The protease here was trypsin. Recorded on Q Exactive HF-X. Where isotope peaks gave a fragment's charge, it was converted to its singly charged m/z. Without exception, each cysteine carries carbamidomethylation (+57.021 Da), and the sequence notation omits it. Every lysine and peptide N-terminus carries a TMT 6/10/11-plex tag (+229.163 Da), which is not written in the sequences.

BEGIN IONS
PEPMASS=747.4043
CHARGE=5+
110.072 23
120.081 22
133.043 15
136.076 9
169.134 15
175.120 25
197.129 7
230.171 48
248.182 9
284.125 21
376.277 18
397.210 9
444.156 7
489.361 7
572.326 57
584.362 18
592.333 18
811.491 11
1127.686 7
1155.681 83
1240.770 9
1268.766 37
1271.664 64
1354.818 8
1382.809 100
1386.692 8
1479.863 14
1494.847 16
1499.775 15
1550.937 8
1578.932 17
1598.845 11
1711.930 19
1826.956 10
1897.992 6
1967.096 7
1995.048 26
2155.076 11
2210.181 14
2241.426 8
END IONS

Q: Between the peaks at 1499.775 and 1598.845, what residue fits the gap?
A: Delta = 99.070; match: valine (V) (residue mass 99.068).

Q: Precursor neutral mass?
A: Take the m/z, subtract 1.00728, multiply what remains by 5, and you get 3731.985 Da.

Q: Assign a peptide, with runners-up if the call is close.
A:
1) LGGDPEKINPVCPADLVIDHSIQVDFNRR (0.99)

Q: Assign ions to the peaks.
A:
ion	m/z
b9	1382.809
b7	1155.681
y10	1271.664
b4	572.326
cleaved tag	230.171
b8	1268.766
y17	1995.048
y1	175.120
imm H	110.072
imm F	120.081
int(PAD)	284.125
y14	1711.930
y4	592.333
int(PEK)	584.362
b11	1578.932
imm C(cam)	133.043
y12	1499.775
int(PV-CO)	169.134
b10	1479.863
y18	2155.076
y13	1598.845
int(PEKIN)	811.491
y15	1826.956
a8	1240.770
int(PADL)	397.210
a11	1550.937
a9	1354.818
y11	1386.692
a7	1127.686
int(PV)	197.129
int(CPAD)	444.156
y16	1897.992

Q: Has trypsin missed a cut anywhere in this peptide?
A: 2 left uncut: after K7 and R28.